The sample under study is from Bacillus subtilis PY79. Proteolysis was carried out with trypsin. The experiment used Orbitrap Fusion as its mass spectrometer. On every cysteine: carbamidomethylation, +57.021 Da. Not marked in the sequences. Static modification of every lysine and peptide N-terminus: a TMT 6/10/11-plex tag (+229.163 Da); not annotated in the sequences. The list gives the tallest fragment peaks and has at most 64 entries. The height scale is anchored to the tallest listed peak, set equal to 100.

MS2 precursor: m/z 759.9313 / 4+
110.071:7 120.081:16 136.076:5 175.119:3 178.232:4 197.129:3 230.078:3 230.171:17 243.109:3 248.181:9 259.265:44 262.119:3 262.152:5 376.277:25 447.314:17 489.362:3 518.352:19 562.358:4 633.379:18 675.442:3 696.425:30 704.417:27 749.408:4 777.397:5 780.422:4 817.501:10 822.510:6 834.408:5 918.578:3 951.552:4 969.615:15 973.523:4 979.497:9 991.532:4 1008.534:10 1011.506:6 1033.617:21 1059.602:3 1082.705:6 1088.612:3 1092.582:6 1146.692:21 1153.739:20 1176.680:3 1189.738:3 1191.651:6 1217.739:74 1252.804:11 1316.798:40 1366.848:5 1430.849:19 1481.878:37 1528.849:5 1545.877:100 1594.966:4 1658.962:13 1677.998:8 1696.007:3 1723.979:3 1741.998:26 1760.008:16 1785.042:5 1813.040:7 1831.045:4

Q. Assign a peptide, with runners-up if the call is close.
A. KM[+15.9949]LADLAVNDLTAFNQLADAAK
Assignment confidence: 99%
Also possible: nothing close

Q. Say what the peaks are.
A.
120.081: F immonium
230.078: ND internal
230.171: intact tag
243.109: NQ internal
262.119: FN internal
376.277: y1
447.314: y2
518.352: y3
633.379: y4
704.417: y5
817.501: y6
969.615: b5-CH4SO
1033.617: b5
1059.602: y8
1082.705: b6-CH4SO
1146.692: b6
1153.739: b7-CH4SO
1189.738: a7
1217.739: b7
1252.804: b8-CH4SO
1316.798: b8
1366.848: b9-CH4SO
1430.849: b9
1481.878: b10-CH4SO
1528.849: b10-NH3
1545.877: b10
1594.966: b11-CH4SO
1658.962: b11
1696.007: b12-CH4SO
1741.998: b12-H2O
1760.008: b12
1813.040: b13-H2O
1831.045: b13

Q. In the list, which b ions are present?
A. b5, b6, b7, b8, b9, b10, b11, b12 and b13.

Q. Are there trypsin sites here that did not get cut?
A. missed=1; after K1.

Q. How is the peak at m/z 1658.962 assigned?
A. At m/z 1658.962: b11, corresponding to the first 11 residues (KMLADLAVNDL), charge 1+.